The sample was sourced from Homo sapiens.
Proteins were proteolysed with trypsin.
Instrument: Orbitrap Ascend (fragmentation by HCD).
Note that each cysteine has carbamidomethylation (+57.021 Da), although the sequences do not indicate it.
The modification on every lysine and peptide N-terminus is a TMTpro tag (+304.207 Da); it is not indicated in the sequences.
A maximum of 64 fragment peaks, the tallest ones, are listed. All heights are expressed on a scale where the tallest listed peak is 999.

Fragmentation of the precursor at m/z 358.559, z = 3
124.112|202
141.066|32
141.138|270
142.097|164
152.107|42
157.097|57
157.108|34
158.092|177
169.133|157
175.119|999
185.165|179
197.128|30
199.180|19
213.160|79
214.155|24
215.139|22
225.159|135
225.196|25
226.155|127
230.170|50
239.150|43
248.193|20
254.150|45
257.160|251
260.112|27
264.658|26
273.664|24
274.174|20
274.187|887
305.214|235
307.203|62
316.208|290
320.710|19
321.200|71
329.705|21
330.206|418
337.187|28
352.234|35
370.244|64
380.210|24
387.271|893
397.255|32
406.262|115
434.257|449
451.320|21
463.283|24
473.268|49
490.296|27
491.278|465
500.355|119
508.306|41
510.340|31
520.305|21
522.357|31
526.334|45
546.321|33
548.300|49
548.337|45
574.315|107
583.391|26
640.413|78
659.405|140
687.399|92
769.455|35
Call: EGT[-18.0106]LIVR - fairly confident, 90%
Formula: C42[13C]7H85N11[15N]2O13
Calculated monoisotopic mass: 1072.6565 Da
Bonds covered: 6 of 6
Neutral mass: 1072.655 Da
Peaks accounted for:
124.112|202 (none)
141.066|32 (int GT[-18.0106])
141.138|270 (none)
142.097|164 (none)
152.107|42 (none)
157.097|57 (none)
157.108|34 (y1-18)
158.092|177 (y1-17)
169.133|157 (int T[-18.0106]L-28)
175.119|999 (y1)
185.165|179 (int IV-28)
197.128|30 (int T[-18.0106]L)
199.180|19 (none)
213.160|79 (int IV)
214.155|24 (none)
215.139|22 (none)
225.159|135 (none)
225.196|25 (none)
226.155|127 (none)
230.170|50 (none)
239.150|43 (none)
248.193|20 (none)
254.150|45 (int GT[-18.0106]L)
257.160|251 (y2-17)
260.112|27 (none)
264.658|26 (none)
273.664|24 (none)
274.174|20 (none)
274.187|887 (y2)
305.214|235 (cleaved tag)
307.203|62 (none)
316.208|290 (none)
320.710|19 (y6^2+)
321.200|71 (none)
329.705|21 (none)
330.206|418 (none)
337.187|28 (none)
352.234|35 (none)
370.244|64 (y3-17)
380.210|24 (none)
387.271|893 (y3)
397.255|32 (none)
406.262|115 (a1)
434.257|449 (b1)
451.320|21 (none)
463.283|24 (a2)
473.268|49 (b2-18)
490.296|27 (none)
491.278|465 (b2)
500.355|119 (y4)
508.306|41 (none)
510.340|31 (none)
520.305|21 (none)
522.357|31 (none)
526.334|45 (none)
546.321|33 (a3)
548.300|49 (none)
548.337|45 (none)
574.315|107 (b3)
583.391|26 (y5)
640.413|78 (y6)
659.405|140 (a4)
687.399|92 (b4)
769.455|35 (none)